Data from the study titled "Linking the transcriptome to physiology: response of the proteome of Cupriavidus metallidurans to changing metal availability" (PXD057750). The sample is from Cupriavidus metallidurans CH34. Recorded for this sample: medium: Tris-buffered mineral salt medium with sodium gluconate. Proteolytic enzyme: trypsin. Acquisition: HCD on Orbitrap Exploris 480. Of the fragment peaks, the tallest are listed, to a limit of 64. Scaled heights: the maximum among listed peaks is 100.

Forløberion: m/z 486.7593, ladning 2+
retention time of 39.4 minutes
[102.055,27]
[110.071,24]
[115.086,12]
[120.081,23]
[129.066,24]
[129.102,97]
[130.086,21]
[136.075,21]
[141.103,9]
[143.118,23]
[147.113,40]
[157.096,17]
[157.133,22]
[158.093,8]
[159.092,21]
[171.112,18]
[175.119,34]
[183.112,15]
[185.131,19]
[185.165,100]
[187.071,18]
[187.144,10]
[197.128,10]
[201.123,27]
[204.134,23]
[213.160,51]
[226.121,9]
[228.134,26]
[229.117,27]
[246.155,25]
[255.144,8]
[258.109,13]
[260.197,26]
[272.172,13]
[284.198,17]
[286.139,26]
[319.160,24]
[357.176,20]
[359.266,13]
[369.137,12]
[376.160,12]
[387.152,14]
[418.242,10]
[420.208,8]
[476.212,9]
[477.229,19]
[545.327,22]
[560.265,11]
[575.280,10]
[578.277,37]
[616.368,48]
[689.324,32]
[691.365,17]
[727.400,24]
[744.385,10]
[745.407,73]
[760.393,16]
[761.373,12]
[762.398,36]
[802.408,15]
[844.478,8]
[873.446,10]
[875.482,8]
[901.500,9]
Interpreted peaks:
ion	m/z
a2	143.118
y1-NH3	158.093
b2	171.112
y1	175.119
y2	246.155
b3	284.198
y4	476.212
y5	575.280
y6	689.324
y7	802.408
y8	873.446
Possible identities: {"VAINVDDAR": "90%"}
Monoisotopic mass: 971.5036 Da
Error: +0.5 ppm
Cleavages seen: 7 of 8
Protein match: Pyrrolidone-carboxylate peptidase (pcp1, Q1LSC3)
Location: 84-92
Organism: Cupriavidus metallidurans
Measured neutral mass: 971.504 Da
Probably co-isolated: AGVEAGEVIK, 2+, precursor 486.77. Ions: b2 129.066, y1 147.113, b3 228.134, y2 260.197, b4 357.176, y3 359.266, y5 545.327, y6 616.368, y7 745.407, y8 844.478, y9 901.500